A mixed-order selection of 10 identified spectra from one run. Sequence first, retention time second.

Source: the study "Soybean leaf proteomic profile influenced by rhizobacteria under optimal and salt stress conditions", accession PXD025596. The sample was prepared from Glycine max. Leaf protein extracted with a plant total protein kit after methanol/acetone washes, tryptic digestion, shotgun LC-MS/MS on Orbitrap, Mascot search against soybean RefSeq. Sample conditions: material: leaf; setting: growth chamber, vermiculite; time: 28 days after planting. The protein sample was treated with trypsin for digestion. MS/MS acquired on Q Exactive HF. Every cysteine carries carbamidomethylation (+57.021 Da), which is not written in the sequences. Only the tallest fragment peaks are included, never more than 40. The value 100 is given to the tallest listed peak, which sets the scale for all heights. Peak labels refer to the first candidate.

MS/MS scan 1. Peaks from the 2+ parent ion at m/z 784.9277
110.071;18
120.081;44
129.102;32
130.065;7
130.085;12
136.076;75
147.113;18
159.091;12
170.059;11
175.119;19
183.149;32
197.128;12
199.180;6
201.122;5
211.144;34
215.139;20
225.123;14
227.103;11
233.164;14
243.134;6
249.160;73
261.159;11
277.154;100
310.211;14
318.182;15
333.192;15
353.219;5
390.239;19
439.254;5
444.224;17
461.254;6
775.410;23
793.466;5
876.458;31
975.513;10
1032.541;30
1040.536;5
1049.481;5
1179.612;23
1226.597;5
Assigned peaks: y1 147.113, y2 333.192, y3 461.254, y7 775.410, y8 876.458, y9 975.513, y10 1032.541, y11 1179.612, b2 277.154, b3 390.239, y1-H2O 129.102, y1-NH3 130.085, y3-NH3 444.224, a2 249.160, internal VT 201.122, internal LF-CO 233.164, internal LF 261.159, internal LFG 318.182, immonium F 120.081, immonium Y 136.076, immonium W 159.091
Sequence: LYLFGVTGSGLQWK (confidence 0.99)
RT (min): 119.5

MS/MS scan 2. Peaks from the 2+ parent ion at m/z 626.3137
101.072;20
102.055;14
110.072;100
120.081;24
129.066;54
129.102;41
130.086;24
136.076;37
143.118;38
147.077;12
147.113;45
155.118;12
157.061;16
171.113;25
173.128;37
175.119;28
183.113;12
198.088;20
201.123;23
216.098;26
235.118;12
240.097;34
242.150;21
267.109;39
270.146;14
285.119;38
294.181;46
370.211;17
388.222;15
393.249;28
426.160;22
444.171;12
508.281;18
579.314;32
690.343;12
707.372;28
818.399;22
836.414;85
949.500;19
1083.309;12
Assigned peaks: y1 147.113, y2 294.181, y3 393.249, y4 508.281, y5 579.314, y6 707.372, y7 836.414, y8 949.500, b2 129.066, b3 216.098, y1-H2O 129.102, y1-NH3 130.086, y6-NH3 690.343, y7-H2O 818.399, b3-H2O 198.088, b4-H2O 285.119, a2 101.072, internal SI-CO 173.128, internal SI-H2O 183.113, internal SI 201.123, internal EQAD 444.171, immonium E 102.055, immonium F 120.081
Sequence: AGSSIEQADVFK (confidence 0.99)
RT (min): 74.6

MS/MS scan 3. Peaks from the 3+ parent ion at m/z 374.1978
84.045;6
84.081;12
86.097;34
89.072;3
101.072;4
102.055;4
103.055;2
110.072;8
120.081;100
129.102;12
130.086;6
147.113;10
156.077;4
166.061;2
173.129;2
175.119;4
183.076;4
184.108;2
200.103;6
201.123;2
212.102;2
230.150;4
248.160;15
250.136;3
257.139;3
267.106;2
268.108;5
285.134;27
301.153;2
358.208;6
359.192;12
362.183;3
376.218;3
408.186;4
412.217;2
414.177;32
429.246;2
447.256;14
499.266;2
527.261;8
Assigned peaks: y1 147.113, y2 248.160, y3 376.218, y4 447.256, b2 285.134, b3 414.177, b4 527.261, y1-H2O 129.102, y1-NH3 130.086, y2-H2O 230.150, y3-H2O 358.208, y3-NH3 359.192, y4-H2O 429.246, a2 257.139, a4 499.266, internal AQ 200.103, internal AQT 301.153, immonium E-H2O 84.045, immonium K-NH3 84.081, immonium L/I 86.097, immonium Q 101.072, immonium E 102.055, immonium H 110.072, immonium F 120.081
Sequence: FHELFAQTK (confidence 0.99)
RT (min): 66.1

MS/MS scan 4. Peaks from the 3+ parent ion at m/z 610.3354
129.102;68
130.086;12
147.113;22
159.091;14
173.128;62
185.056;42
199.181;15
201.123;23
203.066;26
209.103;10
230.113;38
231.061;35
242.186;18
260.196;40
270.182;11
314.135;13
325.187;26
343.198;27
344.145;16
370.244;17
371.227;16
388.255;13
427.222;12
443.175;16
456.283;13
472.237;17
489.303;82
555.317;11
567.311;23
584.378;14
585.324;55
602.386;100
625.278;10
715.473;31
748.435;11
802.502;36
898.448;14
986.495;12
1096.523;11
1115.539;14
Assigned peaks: y1 147.113, y2 260.196, y3 388.255, y4 489.303, y5 602.386, y6 715.473, y7 802.502, b2 231.061, b3 344.145, b4 472.237, b5 585.324, b8 898.448, y1-H2O 129.102, y1-NH3 130.086, y2-H2O 242.186, y3-H2O 370.244, y3-NH3 371.227, y5-H2O 584.378, b5-H2O 567.311, b10-H2O 1096.523, a2 203.066, internal SL-CO 173.128, internal SL 201.123, internal TQ 230.113, internal PTD 314.135, internal LTQ-H2O 325.187, internal LTQ 343.198, internal PTDE 443.175, internal LLTQ 456.283
Sequence: DDLKLPTDESLLTQIK (confidence 0.99)
RT (min): 106.6

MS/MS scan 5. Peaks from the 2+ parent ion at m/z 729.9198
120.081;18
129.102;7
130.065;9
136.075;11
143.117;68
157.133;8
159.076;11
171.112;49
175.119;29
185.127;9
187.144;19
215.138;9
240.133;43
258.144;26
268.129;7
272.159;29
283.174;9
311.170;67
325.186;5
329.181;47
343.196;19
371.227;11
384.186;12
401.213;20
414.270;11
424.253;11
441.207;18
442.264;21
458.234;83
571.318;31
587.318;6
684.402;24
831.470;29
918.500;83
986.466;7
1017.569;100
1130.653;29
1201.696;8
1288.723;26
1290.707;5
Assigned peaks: y1 175.119, y3 401.213, y4 458.234, y5 571.318, y6 684.402, y7 831.470, y8 918.500, y9 1017.569, y10 1130.653, y11 1201.696, y12 1288.723, b2 171.112, b3 258.144, b4 329.181, b5 442.264, y3-NH3 384.186, y4-NH3 441.207, b3-H2O 240.133, b4-H2O 311.170, b5-H2O 424.253, a2 143.117, a5 414.270, internal AI-CO 157.133, internal SA 159.076, internal AI 185.127, internal SAI 272.159, internal VSAI 371.227, immonium F 120.081
Sequence: AVSAIVSFLLGPER (confidence 0.99)
RT (min): 131.4

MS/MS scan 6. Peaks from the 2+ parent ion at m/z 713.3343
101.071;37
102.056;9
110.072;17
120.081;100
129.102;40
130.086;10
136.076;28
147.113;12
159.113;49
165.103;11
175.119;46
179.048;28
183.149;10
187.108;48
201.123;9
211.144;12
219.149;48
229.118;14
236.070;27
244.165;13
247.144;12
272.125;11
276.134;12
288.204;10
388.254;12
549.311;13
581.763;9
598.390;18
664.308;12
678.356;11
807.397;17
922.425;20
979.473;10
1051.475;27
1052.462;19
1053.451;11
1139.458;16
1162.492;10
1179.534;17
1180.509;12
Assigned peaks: y1 175.119, y2 288.204, y4 549.311, y5 678.356, y6 807.397, y7 922.425, y8 1051.475, y9 1179.534, b2 247.144, y9-NH3 1162.492, y9-NH3^2+ 581.763, a2 219.149, immonium Q 101.071, immonium E 102.056, immonium F 120.081
Sequence: VFQEDEENFLR (confidence 0.99)
RT (min): 88.4

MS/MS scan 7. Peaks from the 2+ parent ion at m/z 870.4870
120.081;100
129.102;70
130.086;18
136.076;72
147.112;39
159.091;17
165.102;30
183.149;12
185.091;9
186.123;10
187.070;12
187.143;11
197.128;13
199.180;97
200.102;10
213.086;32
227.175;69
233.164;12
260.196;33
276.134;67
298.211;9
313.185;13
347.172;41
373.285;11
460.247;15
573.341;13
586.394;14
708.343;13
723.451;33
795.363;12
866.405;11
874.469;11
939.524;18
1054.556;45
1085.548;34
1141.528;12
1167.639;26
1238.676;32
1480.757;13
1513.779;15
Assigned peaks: y1 147.112, y2 260.196, y3 373.285, y6 586.394, y7 723.451, y9 939.524, y10 1054.556, y11 1167.639, y12 1238.676, y14 1513.779, b2 227.175, b5 573.341, b14 1480.757, y1-H2O 129.102, y1-NH3 130.086, a2 199.180, internal QA 200.102, internal FQ 276.134, internal QAI 313.185, internal FQA 347.172, immonium F 120.081
Sequence: LIFQAIDTDHGGVIIK (confidence 0.99)
RT (min): 103.6

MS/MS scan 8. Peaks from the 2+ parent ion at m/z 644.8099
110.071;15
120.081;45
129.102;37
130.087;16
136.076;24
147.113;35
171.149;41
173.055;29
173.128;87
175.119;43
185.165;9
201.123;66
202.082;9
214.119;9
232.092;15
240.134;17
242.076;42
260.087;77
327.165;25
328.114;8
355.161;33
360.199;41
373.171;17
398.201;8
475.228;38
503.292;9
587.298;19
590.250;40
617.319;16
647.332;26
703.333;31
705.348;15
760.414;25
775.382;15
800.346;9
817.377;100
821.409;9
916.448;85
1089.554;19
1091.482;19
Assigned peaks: y1 175.119, y3 360.199, y4 475.228, y5 590.250, y6 703.333, y7 817.377, y8 916.448, y11^2+ 587.298, b2 173.055, b3 260.087, b4 373.171, y7-NH3 800.346, b3-H2O 242.076, b4-H2O 355.161, a3 232.092, internal SI-CO 173.128, internal SI 201.123, internal VN 214.119
Sequence: DGSIVNLDDNAR (confidence 0.99)
RT (min): 68.2

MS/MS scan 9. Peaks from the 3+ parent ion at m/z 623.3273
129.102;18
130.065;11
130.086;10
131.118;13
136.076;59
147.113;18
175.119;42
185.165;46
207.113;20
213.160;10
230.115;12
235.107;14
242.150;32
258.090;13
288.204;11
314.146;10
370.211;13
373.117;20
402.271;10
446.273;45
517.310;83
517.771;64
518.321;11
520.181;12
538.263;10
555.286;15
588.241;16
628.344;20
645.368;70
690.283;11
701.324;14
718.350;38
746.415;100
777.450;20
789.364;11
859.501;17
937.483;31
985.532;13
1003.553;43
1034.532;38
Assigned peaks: y1 175.119, y2 288.204, y4 446.273, y5 517.310, y6 645.368, y7 746.415, y8 859.501, y10 1003.553, b2 242.150, b3 370.211, b5 555.286, b6 718.350, y6-NH3 628.344, b5-NH3 538.263, b6-NH3 701.324, internal TQ 230.115, internal QAN 314.146, immonium Y 136.076
Sequence: IQQANYFGSLTQASAIR (confidence 0.99)
RT (min): 101.8

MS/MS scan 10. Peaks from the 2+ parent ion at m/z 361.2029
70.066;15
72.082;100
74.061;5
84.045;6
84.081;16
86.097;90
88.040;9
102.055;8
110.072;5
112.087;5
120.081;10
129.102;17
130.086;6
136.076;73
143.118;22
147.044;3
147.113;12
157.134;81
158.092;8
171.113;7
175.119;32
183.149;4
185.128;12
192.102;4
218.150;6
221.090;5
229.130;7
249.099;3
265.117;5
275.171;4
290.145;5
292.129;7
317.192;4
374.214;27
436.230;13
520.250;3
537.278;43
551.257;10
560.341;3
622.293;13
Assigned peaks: y1 175.119, y3 317.192, y4 374.214, y5 537.278, b2 185.128, y1-NH3 158.092, y2-NH3 229.130, y5-NH3 520.250, a2 157.134, internal YG 221.090, internal YGA 292.129, immonium L/I 86.097, immonium R-NH3 112.087, immonium Y 136.076
Sequence: AIYGAAR (confidence 0.95)
RT (min): 39.1